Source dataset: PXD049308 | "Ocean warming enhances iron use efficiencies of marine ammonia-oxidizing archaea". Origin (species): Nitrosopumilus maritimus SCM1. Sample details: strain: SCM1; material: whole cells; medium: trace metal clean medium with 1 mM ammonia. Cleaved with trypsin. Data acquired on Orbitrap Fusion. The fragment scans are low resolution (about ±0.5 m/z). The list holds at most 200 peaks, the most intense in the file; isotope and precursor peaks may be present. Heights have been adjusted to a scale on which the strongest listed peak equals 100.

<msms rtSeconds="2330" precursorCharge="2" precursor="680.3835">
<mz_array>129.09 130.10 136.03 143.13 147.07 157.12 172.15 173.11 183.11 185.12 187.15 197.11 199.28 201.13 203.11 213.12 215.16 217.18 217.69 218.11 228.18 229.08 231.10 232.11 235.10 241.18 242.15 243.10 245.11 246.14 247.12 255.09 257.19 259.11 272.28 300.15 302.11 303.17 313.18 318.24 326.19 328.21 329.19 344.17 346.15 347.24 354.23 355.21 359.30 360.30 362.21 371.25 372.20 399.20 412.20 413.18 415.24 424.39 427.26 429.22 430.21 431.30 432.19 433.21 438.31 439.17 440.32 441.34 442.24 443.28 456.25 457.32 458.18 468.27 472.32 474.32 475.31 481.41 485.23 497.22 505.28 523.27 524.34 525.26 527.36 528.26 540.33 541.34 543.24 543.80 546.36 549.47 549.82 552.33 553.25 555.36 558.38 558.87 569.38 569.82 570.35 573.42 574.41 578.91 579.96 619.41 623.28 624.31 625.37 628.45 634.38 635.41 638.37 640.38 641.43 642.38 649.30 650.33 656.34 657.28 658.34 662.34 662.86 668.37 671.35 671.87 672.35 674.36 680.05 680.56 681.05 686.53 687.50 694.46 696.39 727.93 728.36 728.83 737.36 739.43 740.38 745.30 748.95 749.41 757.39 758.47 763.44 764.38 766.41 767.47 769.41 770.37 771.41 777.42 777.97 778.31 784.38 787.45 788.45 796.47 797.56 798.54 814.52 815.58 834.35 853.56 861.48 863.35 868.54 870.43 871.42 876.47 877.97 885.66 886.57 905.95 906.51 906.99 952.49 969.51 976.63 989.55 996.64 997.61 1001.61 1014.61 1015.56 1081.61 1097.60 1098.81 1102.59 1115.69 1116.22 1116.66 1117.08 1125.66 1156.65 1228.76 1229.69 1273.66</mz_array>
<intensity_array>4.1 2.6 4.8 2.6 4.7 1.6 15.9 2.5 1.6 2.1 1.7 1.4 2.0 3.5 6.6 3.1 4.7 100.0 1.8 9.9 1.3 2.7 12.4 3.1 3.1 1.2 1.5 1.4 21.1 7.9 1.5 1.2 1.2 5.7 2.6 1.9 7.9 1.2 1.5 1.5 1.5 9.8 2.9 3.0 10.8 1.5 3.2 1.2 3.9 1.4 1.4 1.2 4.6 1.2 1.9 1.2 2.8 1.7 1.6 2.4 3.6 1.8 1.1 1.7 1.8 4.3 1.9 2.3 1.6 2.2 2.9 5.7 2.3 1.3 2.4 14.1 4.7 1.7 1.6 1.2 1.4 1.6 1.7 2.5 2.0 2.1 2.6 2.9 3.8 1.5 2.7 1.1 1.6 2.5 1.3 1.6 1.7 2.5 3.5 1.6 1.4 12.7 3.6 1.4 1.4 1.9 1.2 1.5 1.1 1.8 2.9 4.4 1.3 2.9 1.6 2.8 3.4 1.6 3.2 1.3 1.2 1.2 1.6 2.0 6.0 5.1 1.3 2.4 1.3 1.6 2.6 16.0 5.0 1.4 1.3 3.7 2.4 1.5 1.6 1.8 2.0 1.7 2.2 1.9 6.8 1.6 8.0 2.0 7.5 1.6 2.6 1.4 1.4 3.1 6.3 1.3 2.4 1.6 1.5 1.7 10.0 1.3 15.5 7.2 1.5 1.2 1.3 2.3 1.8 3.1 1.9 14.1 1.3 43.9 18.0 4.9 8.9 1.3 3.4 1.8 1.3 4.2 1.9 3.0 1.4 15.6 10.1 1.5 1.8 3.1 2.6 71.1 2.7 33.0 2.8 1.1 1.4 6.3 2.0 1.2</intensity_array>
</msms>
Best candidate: MITEAQLVDIVK - 99%
PTMs: none
Theoretical neutral mass: 1358.7479 Da
Precursor error: +3.3 ppm
Matched intensity: 45%
Backbone bonds with an ion: 10 of 11
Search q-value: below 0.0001
From protein: Large ribosomal subunit protein uL1 (rpl1, A9A579)
Organism: Nitrosopumilus maritimus
Measured neutral mass: 1358.752 Da
Peak labels: 129.09 (y1-H2O+), 147.07 (y1+), 217.18 (a2+), 245.11 (b2+), 328.21 (b3-H2O+), 346.15 (b3+), 359.30 (y3+), 360.30 (y3+ iso1), 474.32 (y4+), 528.26 (b5-H2O+), 546.36 (b5+), 573.42 (y5+), 574.41 (y5+ iso1), 656.34 (b6-H2O+), 668.37 (y6-H2O+), 674.36 (b6+), 686.53 (y6+), 687.50 (y6+ iso1), 769.41 (b7-H2O+), 797.56 (y7-NH3+), 798.54 (y7-NH3+ iso1), 814.52 (y7+), 815.58 (y7+ iso1), 885.66 (y8+), 997.61 (y9-NH3+), 1014.61 (y9+), 1015.56 (y9+ iso1), 1115.69 (y10+), 1228.76 (y11+), 1229.69 (y11+ iso1)